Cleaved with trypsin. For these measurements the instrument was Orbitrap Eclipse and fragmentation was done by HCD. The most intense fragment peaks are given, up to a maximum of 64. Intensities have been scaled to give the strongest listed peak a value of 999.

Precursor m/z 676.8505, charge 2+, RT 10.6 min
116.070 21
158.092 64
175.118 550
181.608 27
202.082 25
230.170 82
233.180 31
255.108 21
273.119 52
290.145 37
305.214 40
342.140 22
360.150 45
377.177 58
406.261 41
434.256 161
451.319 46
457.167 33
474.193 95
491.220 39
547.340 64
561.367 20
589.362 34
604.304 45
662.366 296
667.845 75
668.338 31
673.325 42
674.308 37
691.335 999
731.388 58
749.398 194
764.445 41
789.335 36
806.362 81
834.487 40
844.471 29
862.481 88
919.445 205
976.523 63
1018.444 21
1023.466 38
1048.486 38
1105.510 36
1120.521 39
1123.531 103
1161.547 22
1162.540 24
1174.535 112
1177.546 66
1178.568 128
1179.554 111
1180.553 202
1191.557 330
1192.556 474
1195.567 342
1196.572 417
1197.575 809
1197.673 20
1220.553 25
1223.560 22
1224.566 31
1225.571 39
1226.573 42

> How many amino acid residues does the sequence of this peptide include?
9 residues.

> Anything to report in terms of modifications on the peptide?
Yes, as follows: a TMTpro tag on the N-terminus.

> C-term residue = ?
Residue: arginine (R).

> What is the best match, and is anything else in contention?
(+304.21)-ELDSLNSDR [0.99]

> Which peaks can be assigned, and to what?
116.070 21 n/a
158.092 64 y1-NH3
175.118 550 y1
181.608 27 n/a
202.082 25 internal NS
230.170 82 n/a
233.180 31 n/a
255.108 21 n/a
273.119 52 y2-NH3
290.145 37 y2
305.214 40 tag ion
342.140 22 n/a
360.150 45 y3-NH3
377.177 58 y3
406.261 41 a1
434.256 161 b1
451.319 46 n/a
457.167 33 n/a
474.193 95 y4-NH3
491.220 39 y4
547.340 64 b2
561.367 20 n/a
589.362 34 n/a
604.304 45 y5
662.366 296 b3
667.845 75 p-H2O²⁺
668.338 31 p-NH3²⁺
673.325 42 y6-H2O
674.308 37 y6-NH3
691.335 999 y6
731.388 58 b4-H2O
749.398 194 b4
764.445 41 n/a
789.335 36 y7-NH3
806.362 81 y7
834.487 40 a5
844.471 29 b5-H2O
862.481 88 b5
919.445 205 y8
976.523 63 b6
1018.444 21 n/a
1023.466 38 n/a
1048.486 38 n/a
1105.510 36 n/a
1120.521 39 n/a
1123.531 103 n/a
1161.547 22 b8-NH3
1162.540 24 n/a
1174.535 112 n/a
1177.546 66 n/a
1178.568 128 n/a
1179.554 111 n/a
1180.553 202 n/a
1191.557 330 n/a
1192.556 474 n/a
1195.567 342 n/a
1196.572 417 n/a
1197.575 809 n/a
1197.673 20 n/a
1220.553 25 n/a
1223.560 22 n/a
1224.566 31 n/a
1225.571 39 n/a
1226.573 42 n/a

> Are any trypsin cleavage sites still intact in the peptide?
None.

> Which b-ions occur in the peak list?
b1, b2, b3, b4, b5 and b6.

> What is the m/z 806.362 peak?
Ion: y7. m/z: 806.362. Corresponds to the last 7 residues (DSLNSDR), charge 1+.